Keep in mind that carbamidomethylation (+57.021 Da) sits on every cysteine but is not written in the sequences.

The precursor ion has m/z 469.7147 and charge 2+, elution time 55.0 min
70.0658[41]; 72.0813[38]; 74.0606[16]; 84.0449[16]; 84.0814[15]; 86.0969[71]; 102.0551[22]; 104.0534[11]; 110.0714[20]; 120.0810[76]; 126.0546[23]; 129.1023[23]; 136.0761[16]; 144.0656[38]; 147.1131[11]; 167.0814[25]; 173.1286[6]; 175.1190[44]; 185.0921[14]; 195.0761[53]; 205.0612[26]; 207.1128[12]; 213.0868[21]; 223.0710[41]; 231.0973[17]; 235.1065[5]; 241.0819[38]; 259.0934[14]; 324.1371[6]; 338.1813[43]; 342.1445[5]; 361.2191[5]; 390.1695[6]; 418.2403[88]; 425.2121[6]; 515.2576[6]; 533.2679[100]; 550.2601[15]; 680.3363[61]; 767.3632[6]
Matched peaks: 175.1190 (y1 +R), 361.2191 (y3 +SV), 418.2403 (y4 +G), 533.2679 (y5 +D), 680.3363 (y6 +F), 767.3632 (y7 +S), 259.0934 (b2 +(ac)-ES), 515.2576 (y5-H2O), 241.0819 (b2-H2O), 144.0656 (a1), 231.0973 (a2), 207.1128 (SF-CO internal), 235.1065 (SF internal), 72.0813 (imm(V)), 84.0449 (imm(E-H2O)), 102.0551 (imm(E)), 120.0810 (imm(F))
Peptide: (ac)-ESFDGSVR - 0.99
Cleavages seen: 6 of 7
Source protein: Nucleolin (NCL, P19338)
Protein positions: 590-597
Precursor neutral mass: 937.415 Da
Residues whose order the peaks leave open: S6-V7

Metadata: Biological source: Homo sapiens. Experimental condition: strain: OVISE; material: cultured cells; genotype: ARID1A mutant with tet-inducible wild-type ARID1A; treatment: vehicle (DMSO); time: 96 h; medium: RPMI 1640 with 10% fetal calf serum. Protease: trypsin. Ion dissociation was performed by HCD.